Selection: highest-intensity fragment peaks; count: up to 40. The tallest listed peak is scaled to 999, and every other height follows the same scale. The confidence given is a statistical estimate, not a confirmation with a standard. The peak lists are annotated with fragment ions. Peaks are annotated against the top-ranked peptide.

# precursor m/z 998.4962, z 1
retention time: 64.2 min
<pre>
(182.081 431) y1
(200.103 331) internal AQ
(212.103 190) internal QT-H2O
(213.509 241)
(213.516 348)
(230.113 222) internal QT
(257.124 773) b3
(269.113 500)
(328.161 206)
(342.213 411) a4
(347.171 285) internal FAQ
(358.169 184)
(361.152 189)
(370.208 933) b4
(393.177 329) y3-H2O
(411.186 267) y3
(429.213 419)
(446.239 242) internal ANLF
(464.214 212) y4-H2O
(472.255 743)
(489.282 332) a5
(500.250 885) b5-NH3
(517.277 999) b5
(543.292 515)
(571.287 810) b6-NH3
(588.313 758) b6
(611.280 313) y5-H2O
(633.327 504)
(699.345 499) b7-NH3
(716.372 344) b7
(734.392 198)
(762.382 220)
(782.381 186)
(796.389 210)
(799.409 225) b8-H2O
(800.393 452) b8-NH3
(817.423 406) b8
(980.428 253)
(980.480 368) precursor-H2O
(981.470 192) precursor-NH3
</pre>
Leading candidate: AANLFAQTY (near certain)
Calculated mass: 997.4869 Da
Mass error: +2.0 ppm
Matched intensity: 70%
Bond coverage: 6 of 8
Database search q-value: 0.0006
Protein: Ubiquitin-like modifier-activating enzyme 1 (UBA1, P22314)
Protein positions: 768-776
Organism: Homo sapiens
Observed mass: 997.489 Da

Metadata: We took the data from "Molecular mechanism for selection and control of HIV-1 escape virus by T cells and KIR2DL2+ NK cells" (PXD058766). Species in the dataset: Homo sapiens and Human immunodeficiency virus 1. Sample conditions: strain: CD4.221-C*12:02; material: B lymphoblastoid cells; treatment: HIV-1 NL4-3 PolV472A infection; genotype: virus Pol V472A mutant; time: 3 days post infection; extract: HLA class I peptides (W6/32 immunoprecipitation); fraction: odd fraction pool. The peptides went into the measurement without being digested by a protease. Analysis was carried out on Q Exactive HF.